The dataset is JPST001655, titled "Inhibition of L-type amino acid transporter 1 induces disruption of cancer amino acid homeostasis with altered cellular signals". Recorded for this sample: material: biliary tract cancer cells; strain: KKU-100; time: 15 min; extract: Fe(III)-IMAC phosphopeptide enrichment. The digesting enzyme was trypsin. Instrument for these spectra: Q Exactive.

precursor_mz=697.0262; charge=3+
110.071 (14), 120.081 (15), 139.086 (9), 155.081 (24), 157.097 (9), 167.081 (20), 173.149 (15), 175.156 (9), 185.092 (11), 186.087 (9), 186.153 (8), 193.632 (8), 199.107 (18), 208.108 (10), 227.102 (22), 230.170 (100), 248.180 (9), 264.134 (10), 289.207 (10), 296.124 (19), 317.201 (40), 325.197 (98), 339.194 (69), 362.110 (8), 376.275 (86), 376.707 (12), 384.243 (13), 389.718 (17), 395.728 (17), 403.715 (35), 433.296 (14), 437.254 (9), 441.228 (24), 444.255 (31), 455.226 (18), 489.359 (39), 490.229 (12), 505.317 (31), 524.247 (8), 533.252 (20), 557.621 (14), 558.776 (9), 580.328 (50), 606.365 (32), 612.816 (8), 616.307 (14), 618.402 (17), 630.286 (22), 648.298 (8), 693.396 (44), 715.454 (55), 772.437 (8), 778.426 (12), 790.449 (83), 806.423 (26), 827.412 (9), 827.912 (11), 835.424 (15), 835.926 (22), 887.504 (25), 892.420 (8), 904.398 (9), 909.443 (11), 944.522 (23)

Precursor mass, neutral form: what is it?
2088.057 Da, i.e. (m/z − 1.00728) × 3.

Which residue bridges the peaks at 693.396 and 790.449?
Spacing 97.053 -> proline (P), residue mass 97.053.

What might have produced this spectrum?
[+229.1629]-SPPS[+79.9663]PELQGPPSTEK[+229.1629] (firm)

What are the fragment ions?
230.170 is intact tag | 289.207 is a1 | 317.201 is b1 | 362.110 is int. PPS[+79.9663] | 376.275 is y1 | 395.728 is y5++ | 444.255 is y6++ | 505.317 is y2 | 580.328 is b4-H3PO4 | 606.365 is y3 | 693.396 is y4 | 772.437 is y5-H2O | 790.449 is y5 | 806.423 is b6-H3PO4 | 887.504 is y6 | 904.398 is b6 | 944.522 is y7